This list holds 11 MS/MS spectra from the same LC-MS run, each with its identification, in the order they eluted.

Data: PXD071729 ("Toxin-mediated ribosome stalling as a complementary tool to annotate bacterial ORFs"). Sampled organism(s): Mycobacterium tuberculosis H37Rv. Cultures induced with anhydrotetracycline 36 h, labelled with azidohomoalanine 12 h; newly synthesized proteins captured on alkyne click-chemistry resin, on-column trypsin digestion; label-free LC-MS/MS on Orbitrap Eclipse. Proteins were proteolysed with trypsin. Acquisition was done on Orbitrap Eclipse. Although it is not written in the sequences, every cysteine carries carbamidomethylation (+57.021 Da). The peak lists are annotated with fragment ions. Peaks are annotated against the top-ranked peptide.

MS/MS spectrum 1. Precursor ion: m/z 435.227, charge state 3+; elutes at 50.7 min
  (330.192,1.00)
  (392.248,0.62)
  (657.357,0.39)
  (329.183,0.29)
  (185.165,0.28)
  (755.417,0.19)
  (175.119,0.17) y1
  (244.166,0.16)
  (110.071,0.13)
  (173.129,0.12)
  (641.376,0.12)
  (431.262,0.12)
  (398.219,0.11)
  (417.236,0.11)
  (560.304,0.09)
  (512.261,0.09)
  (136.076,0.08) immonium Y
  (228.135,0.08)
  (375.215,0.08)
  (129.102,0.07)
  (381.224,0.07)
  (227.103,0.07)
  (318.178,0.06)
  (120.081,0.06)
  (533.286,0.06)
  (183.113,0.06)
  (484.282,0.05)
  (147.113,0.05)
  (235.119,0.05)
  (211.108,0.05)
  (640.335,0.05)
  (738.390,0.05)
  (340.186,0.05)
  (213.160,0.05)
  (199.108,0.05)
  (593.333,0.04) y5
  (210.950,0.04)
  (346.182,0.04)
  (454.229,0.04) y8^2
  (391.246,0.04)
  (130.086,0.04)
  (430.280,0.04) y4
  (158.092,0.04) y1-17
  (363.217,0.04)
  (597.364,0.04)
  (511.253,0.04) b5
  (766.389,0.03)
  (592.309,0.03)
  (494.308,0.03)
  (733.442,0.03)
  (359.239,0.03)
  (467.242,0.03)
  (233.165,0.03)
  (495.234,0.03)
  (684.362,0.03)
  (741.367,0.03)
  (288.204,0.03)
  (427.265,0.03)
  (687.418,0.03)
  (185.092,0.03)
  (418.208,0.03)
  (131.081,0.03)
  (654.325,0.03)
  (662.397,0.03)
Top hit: VPAENAEYVGVR (0.90)
PTMs: none
Calculated monoisotopic mass: 1302.6568 Da
Measured neutral mass: 1302.659 Da
Residues whose order the peaks leave open: V1-E4, A6-E7, V9-V11

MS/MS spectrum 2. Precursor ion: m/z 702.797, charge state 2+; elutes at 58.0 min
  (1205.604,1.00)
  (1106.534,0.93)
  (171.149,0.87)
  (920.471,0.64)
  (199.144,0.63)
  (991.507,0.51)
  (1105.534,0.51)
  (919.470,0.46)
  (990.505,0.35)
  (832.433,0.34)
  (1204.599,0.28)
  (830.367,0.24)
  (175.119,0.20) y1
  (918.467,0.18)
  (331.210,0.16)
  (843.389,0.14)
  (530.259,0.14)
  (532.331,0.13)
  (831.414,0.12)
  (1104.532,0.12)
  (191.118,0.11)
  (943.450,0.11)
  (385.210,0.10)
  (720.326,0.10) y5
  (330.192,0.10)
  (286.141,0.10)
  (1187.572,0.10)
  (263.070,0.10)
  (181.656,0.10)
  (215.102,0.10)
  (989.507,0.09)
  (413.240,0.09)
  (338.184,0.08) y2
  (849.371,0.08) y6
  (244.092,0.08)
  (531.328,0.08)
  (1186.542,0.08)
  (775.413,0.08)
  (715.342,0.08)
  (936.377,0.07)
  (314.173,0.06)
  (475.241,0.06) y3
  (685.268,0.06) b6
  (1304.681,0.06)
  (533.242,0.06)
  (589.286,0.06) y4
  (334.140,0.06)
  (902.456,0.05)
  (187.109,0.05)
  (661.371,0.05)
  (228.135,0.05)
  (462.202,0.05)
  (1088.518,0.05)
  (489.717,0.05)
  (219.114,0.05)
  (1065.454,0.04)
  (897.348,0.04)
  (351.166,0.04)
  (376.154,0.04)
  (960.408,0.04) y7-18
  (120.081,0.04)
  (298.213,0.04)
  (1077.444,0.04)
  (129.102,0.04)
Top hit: (pyro)-QLSDEEMNHYR (0.90)
PTMs: cyclisation to pyroglutamate on the N-terminus
Calculated monoisotopic mass: 1403.5776 Da
Measured neutral mass: 1403.579 Da
Residues whose order the peaks leave open: Q1-E5
Apparently also in the isolation window: VVVDASGNESIGVR [z=2] - 199.14 b2; 298.21 b3; 331.21 y3; 413.24 b4; 531.33 y5; 918.47 y9; 989.51 y10; 1104.53 y11

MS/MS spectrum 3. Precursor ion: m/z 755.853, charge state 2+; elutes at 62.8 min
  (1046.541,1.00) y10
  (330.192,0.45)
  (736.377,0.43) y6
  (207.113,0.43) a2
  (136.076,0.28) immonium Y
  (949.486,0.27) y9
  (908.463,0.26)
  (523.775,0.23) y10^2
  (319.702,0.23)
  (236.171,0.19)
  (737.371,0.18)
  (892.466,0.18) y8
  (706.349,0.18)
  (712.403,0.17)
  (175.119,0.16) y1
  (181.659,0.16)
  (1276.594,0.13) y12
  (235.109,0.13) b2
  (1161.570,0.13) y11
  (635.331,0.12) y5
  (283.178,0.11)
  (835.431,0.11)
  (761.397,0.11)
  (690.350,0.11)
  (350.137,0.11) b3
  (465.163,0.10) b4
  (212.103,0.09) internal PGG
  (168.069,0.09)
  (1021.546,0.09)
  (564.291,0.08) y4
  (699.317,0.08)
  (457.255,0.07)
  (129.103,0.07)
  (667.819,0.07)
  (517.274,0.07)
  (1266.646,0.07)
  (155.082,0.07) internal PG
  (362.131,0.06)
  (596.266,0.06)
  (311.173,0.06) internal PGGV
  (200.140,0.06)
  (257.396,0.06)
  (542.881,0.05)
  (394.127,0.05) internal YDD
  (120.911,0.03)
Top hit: AYDDPGGVTAQFNR (0.99)
PTMs: none
Calculated monoisotopic mass: 1509.6848 Da
Measured neutral mass: 1509.691 Da
Residues whose order the peaks leave open: A1-Y2, G7-V8, Q11-N13

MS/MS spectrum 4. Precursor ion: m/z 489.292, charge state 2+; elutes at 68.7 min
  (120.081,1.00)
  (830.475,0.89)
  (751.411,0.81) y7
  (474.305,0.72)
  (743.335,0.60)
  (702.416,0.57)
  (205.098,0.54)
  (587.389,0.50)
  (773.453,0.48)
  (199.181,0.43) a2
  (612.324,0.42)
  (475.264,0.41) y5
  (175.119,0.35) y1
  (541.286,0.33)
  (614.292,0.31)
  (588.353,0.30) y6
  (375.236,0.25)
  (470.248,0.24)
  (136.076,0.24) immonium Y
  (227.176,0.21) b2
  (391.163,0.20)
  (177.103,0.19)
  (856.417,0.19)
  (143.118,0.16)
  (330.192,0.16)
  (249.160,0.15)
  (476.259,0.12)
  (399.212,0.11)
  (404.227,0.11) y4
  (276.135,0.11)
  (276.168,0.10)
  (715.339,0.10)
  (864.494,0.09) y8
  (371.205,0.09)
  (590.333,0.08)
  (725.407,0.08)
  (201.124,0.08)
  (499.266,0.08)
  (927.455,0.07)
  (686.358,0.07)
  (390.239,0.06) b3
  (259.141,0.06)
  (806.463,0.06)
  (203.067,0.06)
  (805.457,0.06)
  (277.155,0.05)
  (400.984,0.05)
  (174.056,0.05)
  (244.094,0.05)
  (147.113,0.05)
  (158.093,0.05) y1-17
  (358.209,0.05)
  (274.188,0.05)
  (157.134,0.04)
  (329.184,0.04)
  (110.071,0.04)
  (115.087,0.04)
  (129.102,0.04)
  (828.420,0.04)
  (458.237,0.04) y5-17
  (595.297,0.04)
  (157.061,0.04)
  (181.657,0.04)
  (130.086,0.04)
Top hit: LLYLASAAR (0.99)
PTMs: none
Calculated monoisotopic mass: 976.5706 Da
Measured neutral mass: 976.569 Da
Residues whose order the peaks leave open: S6-A8
Apparently also in the isolation window: RVDQDELAAASHR [z=3] - 371.21 b3; 399.21 y3; 470.25 y4; 499.27 b4; 541.29 y5; 612.32 y6; 614.29 b5; 725.41 y7; 743.34 b6; 856.42 b7; 927.46 b8

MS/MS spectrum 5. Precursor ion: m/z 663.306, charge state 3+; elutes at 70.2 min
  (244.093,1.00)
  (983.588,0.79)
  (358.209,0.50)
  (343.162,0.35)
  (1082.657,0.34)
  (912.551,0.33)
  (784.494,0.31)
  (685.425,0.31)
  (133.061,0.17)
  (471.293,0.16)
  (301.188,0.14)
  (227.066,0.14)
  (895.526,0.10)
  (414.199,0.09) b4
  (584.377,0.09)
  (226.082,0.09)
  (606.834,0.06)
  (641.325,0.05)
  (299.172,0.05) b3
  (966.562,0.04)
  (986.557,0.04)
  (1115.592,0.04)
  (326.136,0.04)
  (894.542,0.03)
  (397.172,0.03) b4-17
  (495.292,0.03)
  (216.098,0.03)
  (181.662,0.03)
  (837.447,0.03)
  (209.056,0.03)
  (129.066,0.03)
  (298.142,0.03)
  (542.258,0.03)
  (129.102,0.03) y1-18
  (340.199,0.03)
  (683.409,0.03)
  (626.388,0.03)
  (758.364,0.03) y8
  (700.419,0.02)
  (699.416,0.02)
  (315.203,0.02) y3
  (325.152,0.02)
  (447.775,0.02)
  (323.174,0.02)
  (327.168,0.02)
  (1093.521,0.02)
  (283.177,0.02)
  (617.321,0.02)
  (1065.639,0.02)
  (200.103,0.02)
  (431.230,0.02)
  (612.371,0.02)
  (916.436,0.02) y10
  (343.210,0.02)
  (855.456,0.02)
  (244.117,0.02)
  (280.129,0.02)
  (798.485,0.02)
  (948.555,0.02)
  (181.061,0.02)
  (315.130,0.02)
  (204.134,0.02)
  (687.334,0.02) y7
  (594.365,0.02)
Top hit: LANDAMDAAAQSAAADADPAK (0.90)
PTMs: none
Calculated monoisotopic mass: 1986.8953 Da
Measured neutral mass: 1986.896 Da
Residues whose order the peaks leave open: L1-N3, A5-Q11, S12-A13, A15-D18, P19-K21
Apparently also in the isolation window: DQVAQVTLIGPGK [z=2] - 204.13 y2; 244.09 b2; 301.19 y3; 343.16 b3; 358.21 y4; 471.29 y5; 542.26 b5; 584.38 y6; 641.33 b6; 685.43 y7; 784.49 y8; 855.46 b8; 912.55 y9; 983.59 y10; 1082.66 y11

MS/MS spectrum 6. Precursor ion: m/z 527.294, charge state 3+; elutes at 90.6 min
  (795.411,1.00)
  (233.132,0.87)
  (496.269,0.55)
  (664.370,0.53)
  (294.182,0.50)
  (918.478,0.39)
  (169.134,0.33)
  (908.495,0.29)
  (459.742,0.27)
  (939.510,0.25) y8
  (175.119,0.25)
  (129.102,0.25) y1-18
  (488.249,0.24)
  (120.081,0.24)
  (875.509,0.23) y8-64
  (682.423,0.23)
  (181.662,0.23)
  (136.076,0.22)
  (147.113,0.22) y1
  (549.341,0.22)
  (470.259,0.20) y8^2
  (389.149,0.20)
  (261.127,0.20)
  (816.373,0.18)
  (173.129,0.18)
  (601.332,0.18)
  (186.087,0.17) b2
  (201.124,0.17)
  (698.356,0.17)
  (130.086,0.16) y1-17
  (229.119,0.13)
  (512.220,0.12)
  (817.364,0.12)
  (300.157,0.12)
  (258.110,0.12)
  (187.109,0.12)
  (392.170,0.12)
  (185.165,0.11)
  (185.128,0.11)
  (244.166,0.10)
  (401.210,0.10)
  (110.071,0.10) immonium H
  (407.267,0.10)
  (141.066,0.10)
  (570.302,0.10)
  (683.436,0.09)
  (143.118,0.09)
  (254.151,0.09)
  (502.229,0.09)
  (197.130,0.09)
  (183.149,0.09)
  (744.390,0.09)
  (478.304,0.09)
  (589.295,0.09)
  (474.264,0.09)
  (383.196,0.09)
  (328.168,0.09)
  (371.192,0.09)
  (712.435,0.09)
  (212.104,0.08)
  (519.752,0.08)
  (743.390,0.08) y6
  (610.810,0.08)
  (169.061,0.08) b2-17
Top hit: ANAASLLPVHAM(ox)QIK (0.90)
PTMs: oxidation on M12
Calculated monoisotopic mass: 1578.8552 Da
Measured neutral mass: 1578.860 Da
Residues whose order the peaks leave open: A1-N2, A3-L7, P8-V9, H10-I14
Apparently also in the isolation window: M(ox)LMDAAIFK [z=2] - 261.13 b2; 294.18 y2; 392.17 b3; 407.27 y3; 478.30 y4; 549.34 y5; 664.37 y6; 795.41 y7; 908.50 y8

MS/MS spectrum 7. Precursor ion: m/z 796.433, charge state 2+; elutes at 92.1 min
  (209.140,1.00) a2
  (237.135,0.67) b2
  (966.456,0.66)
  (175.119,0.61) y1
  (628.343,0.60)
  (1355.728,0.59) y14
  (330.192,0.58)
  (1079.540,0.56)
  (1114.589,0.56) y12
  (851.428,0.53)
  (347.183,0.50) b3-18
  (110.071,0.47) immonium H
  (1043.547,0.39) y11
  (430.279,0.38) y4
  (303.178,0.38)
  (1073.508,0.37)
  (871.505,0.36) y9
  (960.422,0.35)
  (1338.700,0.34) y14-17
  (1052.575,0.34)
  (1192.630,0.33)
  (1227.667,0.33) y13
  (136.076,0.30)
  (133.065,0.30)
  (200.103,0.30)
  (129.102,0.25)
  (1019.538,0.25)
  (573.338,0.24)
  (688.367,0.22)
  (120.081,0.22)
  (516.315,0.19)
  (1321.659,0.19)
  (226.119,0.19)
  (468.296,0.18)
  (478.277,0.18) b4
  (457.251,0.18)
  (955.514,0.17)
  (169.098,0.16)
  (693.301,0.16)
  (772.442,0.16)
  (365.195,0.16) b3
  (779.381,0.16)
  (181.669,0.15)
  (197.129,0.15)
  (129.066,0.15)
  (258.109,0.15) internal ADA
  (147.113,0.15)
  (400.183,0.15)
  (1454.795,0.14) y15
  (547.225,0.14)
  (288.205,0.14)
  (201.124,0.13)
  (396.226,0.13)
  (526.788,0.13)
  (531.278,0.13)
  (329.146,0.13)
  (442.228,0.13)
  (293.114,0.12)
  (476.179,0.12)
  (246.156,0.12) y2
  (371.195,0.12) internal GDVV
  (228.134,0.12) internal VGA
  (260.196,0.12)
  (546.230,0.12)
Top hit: HVQLAGDVVGADALAR (0.99)
PTMs: none
Calculated monoisotopic mass: 1590.8478 Da
Measured neutral mass: 1590.851 Da
Residues whose order the peaks leave open: G6-D7, V8-D12, A13-L14

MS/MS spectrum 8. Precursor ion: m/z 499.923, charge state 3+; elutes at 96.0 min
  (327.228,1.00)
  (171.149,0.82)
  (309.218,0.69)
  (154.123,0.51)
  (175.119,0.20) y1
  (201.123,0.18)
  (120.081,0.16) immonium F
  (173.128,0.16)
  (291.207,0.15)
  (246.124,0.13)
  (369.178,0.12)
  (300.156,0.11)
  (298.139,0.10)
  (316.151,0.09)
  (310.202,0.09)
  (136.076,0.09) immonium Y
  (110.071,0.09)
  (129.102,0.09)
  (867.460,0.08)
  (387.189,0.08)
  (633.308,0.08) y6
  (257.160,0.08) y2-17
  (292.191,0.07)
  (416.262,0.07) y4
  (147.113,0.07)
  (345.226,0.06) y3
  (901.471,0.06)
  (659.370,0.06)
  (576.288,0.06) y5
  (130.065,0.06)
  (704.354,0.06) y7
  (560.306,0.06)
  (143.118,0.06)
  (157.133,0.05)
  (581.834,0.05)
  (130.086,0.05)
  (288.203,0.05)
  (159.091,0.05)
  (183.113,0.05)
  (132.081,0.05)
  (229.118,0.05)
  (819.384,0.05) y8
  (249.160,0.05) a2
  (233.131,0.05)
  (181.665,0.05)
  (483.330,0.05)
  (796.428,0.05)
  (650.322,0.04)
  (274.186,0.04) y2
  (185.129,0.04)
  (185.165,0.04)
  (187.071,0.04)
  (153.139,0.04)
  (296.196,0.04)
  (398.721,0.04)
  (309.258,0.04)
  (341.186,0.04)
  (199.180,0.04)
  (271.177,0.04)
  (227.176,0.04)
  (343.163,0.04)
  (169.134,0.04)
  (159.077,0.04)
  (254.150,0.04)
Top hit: YIFAAIDAGCAAVR (0.90)
PTMs: only the fixed ones
Calculated monoisotopic mass: 1496.7446 Da
Measured neutral mass: 1496.747 Da
Residues whose order the peaks leave open: Y1-I6

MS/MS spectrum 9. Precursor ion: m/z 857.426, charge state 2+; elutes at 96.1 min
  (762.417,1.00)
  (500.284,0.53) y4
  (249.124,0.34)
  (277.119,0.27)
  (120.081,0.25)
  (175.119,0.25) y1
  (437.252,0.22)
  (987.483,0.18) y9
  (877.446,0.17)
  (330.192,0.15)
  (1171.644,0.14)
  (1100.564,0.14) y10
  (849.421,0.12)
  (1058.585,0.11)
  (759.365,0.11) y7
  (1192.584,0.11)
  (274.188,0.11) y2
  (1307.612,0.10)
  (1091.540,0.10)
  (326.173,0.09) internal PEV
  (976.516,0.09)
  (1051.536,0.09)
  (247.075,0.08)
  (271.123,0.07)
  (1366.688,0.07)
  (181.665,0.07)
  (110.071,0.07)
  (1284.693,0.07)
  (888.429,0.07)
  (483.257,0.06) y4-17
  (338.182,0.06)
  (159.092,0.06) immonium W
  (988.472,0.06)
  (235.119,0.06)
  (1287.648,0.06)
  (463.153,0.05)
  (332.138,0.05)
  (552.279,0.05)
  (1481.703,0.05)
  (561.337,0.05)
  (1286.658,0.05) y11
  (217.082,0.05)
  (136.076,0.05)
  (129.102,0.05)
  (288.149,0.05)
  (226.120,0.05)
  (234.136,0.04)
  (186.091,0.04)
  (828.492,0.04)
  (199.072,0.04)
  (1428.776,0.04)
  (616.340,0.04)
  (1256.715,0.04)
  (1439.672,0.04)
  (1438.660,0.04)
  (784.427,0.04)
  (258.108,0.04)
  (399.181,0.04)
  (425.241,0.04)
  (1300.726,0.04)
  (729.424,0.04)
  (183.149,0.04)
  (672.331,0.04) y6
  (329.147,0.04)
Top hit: AAVDAWLEVSGDPEVR (0.99)
PTMs: none
Calculated monoisotopic mass: 1712.8370 Da
Measured neutral mass: 1712.837 Da
Residues whose order the peaks leave open: A1-A5, E8-V9, G11-D12, P13-E14
Apparently also in the isolation window: FEMDTDVDPIDVYR [z=2] - 277.12 b2; 338.18 y2; 437.25 y3; 552.28 y4; 762.42 y6; 877.45 y7; 976.52 y8; 1091.54 y9; 1192.58 y10; 1307.61 y11; 1438.66 y12

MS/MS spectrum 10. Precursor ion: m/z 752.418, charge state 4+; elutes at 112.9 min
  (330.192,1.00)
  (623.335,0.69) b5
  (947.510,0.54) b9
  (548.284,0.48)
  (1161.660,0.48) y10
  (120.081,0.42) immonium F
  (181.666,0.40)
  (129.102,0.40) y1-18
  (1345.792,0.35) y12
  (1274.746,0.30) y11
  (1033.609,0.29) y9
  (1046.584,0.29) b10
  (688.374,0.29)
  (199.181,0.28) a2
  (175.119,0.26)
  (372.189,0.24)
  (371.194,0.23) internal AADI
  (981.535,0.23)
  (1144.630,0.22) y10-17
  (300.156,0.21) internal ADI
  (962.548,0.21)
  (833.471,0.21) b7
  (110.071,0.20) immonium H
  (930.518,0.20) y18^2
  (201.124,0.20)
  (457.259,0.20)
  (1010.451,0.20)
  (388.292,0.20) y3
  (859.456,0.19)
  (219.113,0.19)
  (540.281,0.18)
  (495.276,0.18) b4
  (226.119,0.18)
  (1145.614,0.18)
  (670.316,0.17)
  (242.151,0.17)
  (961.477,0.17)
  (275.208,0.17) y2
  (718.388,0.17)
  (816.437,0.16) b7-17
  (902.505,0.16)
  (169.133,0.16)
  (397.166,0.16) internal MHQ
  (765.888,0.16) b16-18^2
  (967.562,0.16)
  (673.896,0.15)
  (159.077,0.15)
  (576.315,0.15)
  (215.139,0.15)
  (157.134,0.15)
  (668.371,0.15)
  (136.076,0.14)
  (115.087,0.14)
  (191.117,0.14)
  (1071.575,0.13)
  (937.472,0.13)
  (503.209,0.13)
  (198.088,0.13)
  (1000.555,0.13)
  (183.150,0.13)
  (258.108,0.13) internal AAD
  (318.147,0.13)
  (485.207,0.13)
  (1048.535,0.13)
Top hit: ILMHQPLGGVTGSAADIAIQAEQFAVIKK (0.90)
PTMs: none
Calculated monoisotopic mass: 3005.6372 Da
Measured neutral mass: 3005.643 Da
Residues whose order the peaks leave open: I1-H4, P6-L7, G12-I17, A21-V26

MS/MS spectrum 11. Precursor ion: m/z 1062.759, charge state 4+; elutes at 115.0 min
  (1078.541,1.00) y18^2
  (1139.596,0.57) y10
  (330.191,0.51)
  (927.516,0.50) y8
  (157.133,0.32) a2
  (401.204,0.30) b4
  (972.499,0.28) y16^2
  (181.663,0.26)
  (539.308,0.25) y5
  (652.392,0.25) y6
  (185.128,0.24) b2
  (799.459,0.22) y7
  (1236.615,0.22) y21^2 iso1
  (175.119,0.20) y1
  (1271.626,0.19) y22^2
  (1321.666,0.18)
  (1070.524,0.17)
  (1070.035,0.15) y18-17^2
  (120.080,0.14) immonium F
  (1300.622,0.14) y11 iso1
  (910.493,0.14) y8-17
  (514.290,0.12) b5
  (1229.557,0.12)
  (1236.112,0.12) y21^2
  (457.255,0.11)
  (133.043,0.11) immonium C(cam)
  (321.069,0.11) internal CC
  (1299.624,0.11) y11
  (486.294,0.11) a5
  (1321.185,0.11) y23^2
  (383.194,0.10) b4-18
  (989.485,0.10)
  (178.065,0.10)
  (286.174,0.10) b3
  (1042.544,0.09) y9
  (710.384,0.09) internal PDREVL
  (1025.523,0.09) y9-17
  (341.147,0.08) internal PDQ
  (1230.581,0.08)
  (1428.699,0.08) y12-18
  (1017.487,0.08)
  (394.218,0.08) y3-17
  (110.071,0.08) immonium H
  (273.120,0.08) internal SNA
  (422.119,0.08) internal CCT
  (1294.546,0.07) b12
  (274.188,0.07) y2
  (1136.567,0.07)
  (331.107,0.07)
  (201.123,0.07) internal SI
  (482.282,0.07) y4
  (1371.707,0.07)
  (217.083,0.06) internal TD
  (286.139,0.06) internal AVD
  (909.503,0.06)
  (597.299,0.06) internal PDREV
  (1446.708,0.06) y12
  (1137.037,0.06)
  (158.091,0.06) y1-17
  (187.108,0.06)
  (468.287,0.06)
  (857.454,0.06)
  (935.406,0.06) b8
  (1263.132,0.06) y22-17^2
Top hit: ALTDICCTSSNAVDVVASIDPDREVLFCPDQFLGAHVR (0.99)
PTMs: only the fixed ones
Calculated monoisotopic mass: 4247.0086 Da
Measured neutral mass: 4247.007 Da
Residues whose order the peaks leave open: A1-L2, C6-T8, S9-A12, V13-V15, S18-D20, P21-D22, R23-L26, A35-H36